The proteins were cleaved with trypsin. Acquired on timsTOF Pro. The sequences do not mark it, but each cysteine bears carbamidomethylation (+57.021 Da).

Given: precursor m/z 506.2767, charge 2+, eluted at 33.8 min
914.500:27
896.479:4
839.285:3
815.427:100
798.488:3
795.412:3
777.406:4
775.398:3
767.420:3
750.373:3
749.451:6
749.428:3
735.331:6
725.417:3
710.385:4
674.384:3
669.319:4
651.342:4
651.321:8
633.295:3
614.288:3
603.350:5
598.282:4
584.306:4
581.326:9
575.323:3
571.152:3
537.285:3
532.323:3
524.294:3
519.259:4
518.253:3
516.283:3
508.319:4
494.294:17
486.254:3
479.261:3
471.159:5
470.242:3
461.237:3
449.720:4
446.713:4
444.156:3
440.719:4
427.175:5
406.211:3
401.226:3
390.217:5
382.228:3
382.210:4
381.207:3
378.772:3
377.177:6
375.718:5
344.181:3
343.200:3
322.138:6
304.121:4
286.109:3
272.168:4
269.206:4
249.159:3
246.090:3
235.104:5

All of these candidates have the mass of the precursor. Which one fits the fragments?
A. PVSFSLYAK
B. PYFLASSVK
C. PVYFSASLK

The answer is A, PVSFSLYAK. Matched ions (b and y): 6 for A, 1 for B and 2 for C.

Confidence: 0.98
Fragment annotation:
  322.138 int(SFS)
  381.207 y3
  494.294 y4
  518.253 b5
  581.326 y5
  710.385 y6-H2O
  815.427 y7
  896.479 y8-H2O
  914.500 y8